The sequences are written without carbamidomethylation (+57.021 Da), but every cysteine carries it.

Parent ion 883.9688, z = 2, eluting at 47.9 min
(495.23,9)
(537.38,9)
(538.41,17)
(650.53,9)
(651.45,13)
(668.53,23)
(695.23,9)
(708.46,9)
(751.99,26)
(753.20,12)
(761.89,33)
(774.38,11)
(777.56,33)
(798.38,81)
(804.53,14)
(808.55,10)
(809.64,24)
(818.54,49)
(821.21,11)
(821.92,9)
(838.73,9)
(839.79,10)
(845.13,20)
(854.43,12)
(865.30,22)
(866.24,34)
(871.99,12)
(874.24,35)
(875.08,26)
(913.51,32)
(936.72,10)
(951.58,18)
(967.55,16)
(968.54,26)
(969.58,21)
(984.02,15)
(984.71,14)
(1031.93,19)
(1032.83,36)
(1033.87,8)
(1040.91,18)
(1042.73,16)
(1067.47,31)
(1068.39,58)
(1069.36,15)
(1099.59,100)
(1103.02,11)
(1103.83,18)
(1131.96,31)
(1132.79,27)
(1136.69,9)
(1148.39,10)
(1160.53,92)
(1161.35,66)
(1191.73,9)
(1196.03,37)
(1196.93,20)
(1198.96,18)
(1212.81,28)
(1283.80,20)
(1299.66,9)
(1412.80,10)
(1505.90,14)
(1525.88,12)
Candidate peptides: {"QILEAIGEDPNREGLL": "99%"}
Formula: C76H127N21O27
Theoretical neutral mass: 1765.9210 Da
Error: +1.1 ppm
Cleavages seen: 10 of 15
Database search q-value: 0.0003
From protein: GTP cyclohydrolase 1 (folE, P19465)
Location: 15-30
Organism: Bacillus subtilis
Precursor neutral mass: 1765.923 Da
Termini: one end was not made by the enzyme
Residues the ladder does not order: Q1-I2, P10-G14
Annotated peaks:
798.38  y7+
913.51  y8+
1042.73  y9+
1099.59  y10+
1212.81  y11+
1283.80  y12+
1412.80  y13+
1525.88  y14+
668.53  b6+
854.43  b8+
761.89  b14++
818.54  b15++
537.38  b5-H2O+
538.41  b5-NH3+
650.53  b6-H2O+
651.45  b6-NH3+
708.46  b7-NH3+
951.58  b9-H2O+

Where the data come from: Organism of origin: Bacillus subtilis subsp. subtilis str. 168. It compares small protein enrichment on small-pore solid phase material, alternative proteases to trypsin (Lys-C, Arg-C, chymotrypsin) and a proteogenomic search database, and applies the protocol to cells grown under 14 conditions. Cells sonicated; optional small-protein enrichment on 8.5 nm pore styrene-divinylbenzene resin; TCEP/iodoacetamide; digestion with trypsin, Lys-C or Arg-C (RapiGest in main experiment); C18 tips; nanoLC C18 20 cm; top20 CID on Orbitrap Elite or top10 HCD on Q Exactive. Experimental condition: strain: 168 trp+; material: cells (intracellular proteins); extract: Arg-C digest; method: LTQ Orbitrap Elite, CID. The digesting enzyme was trypsin. MS2 fragmentation method: CID. Fragment m/z values are accurate only to about 0.5.